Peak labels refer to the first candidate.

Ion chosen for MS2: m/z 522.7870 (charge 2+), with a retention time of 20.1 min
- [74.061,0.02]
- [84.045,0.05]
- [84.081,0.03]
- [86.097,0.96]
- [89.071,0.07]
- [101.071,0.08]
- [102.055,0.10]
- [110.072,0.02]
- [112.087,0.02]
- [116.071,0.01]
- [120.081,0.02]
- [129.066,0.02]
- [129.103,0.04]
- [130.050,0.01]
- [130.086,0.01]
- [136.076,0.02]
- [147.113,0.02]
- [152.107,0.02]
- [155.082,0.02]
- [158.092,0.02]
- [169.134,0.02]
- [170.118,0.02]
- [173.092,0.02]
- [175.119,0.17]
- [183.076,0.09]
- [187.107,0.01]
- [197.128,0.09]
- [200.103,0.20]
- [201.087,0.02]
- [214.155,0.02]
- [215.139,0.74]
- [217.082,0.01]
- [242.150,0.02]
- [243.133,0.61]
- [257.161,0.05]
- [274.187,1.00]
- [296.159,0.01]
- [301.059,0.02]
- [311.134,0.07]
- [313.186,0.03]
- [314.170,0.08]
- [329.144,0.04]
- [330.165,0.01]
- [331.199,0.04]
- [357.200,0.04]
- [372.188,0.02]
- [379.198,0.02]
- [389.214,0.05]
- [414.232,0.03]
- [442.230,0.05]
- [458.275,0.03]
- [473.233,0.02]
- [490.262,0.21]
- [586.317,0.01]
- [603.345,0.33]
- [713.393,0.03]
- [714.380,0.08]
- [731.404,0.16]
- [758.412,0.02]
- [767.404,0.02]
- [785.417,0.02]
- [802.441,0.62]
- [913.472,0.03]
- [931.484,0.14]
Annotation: {"175.12": "y1", "274.19": "y2", "389.21": "y3", "490.26": "y4", "603.35": "y5", "731.40": "y6", "802.44": "y7", "931.48": "y8", "243.13": "b2", "314.17": "b3", "442.23": "b4", "158.09": "y1-NH3", "257.16": "y2-NH3", "372.19": "y3-NH3", "473.23": "y4-NH3", "586.32": "y5-NH3", "713.39": "y6-H2O", "714.38": "y6-NH3", "357.20": "y6-H2O++", "785.42": "y7-NH3", "913.47": "y8-H2O", "296.16": "b3-H2O", "215.14": "a2", "414.23": "a4", "173.09": "int(EA-CO)", "183.08": "int(EA-H2O)", "200.10": "int(AQ)", "201.09": "int(EA)", "214.16": "int(QI-CO)", "217.08": "int(TD)", "242.15": "int(QI)", "311.13": "int(EAQ-H2O)", "313.19": "int(AQI)", "329.14": "int(EAQ)", "330.17": "int(ITD)", "74.06": "imm(T)", "84.05": "imm(E-H2O)", "86.10": "imm(L/I)", "101.07": "imm(Q)", "102.06": "imm(E)", "112.09": "imm(R-NH3)"}
Proposed sequence: LEAQITDVR - confident
PTMs: none
Precursor error: -1.6 ppm
Species: Homo sapiens
Precursor neutral mass: 1043.559 Da
Peptide ends: one end was not made by the enzyme

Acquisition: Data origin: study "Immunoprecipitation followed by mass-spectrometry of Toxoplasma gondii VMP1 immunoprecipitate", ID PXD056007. Taxonomy: Toxoplasma gondii RH. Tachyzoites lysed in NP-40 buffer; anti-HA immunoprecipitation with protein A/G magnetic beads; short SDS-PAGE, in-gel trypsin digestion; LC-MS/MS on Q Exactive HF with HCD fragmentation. Sample conditions: strain: RH TIR1; material: tachyzoites grown in human foreskin fibroblasts; genotype: parental (RHTIR1); treatment: no auxin (IAA); time: 48 h post-infection; extract: anti-HA immunoprecipitate. Proteins were cut into peptides with trypsin. The instrument was Q Exactive HF, and the fragmentation method was HCD.